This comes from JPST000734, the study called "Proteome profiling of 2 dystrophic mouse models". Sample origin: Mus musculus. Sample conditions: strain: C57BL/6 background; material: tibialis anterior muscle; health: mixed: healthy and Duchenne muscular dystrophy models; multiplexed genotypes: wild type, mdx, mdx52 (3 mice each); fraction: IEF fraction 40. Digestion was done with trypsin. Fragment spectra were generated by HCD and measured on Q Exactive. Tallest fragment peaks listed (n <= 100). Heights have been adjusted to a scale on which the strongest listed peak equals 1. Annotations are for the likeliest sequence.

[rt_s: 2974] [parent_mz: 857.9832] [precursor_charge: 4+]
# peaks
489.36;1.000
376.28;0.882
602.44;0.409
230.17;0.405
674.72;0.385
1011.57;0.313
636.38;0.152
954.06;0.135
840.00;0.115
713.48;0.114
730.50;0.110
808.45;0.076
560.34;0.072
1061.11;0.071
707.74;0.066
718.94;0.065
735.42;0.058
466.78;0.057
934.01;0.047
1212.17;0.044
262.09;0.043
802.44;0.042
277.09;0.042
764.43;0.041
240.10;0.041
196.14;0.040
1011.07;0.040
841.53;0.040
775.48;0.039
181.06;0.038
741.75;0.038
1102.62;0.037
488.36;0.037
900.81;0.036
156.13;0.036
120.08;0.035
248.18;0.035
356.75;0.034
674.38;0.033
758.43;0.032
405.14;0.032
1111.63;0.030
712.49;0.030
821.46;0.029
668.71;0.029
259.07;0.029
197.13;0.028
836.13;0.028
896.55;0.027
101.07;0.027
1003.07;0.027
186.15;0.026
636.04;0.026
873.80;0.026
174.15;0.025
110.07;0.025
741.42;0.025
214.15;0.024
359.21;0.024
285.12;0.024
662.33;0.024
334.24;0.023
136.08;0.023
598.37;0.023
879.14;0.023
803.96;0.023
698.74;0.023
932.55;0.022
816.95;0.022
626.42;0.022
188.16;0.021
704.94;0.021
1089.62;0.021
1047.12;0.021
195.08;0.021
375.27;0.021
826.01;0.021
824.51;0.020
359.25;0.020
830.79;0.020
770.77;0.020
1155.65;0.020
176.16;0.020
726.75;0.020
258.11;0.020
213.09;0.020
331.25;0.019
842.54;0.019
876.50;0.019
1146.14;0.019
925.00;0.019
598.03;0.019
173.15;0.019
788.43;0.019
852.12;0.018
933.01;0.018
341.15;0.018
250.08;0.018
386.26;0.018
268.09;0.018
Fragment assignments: {"y1 +K[TMT6plex]": 376.28, "y2 +I": 489.36, "y3 +I": 602.44, "y4 +Q": 730.50, "b1 +[TMT6plex]-E": 359.21, "b4 +K[TMT6plex]SE": 932.55, "b4++": 466.78, "b6++ +FK[TMT6plex]": 718.94, "b7++ +L": 775.48, "b8++ +E": 840.00, "b8+++": 560.34, "b9++ +L": 896.55, "b9+++": 598.03, "b10++ +D": 954.06, "b10+++": 636.38, "b11++ +D": 1011.57, "b11+++": 674.72, "b12++ +V": 1061.11, "b12+++": 707.74, "b13++ +T": 1111.63, "b13+++": 741.42, "b15++ +SN": 1212.17, "b15+++": 808.45, "y1-NH3": 359.25, "y4-H2O": 712.49, "y4-NH3": 713.48, "y7-H2O": 1102.62, "b14-H2O++": 1146.14, "int. EQ-H2O": 240.10, "int. EQ": 258.11, "int. M[Oxidation]E-H2O": 259.07, "int. NM[Oxidation]": 262.09, "int. M[Oxidation]E": 277.09, "int. M[Oxidation]EQ": 405.14, "immonium Q": 101.07, "immonium F": 120.08, "intact tag": 230.17, "b9+++ isotope": 598.37, "b13+++ isotope": 741.75}
Best candidate: [TMT6plex]-EK[TMT6plex]SEFK[TMT6plex]LELDDVTSNM[Oxidation]EQIIK[TMT6plex] - high
Modified residues: a TMT 6/10/11-plex tag on the N-terminus, a TMT 6/10/11-plex tag on K2, a TMT 6/10/11-plex tag on K6, oxidation on M16 and a TMT 6/10/11-plex tag on K21; Molecular formula: C140[13C]16H258N30[15N]4O48S; Monoisotopic mass: 3427.8932 Da; Precursor mass error: +3.1 ppm; Bonds covered: 15 of 20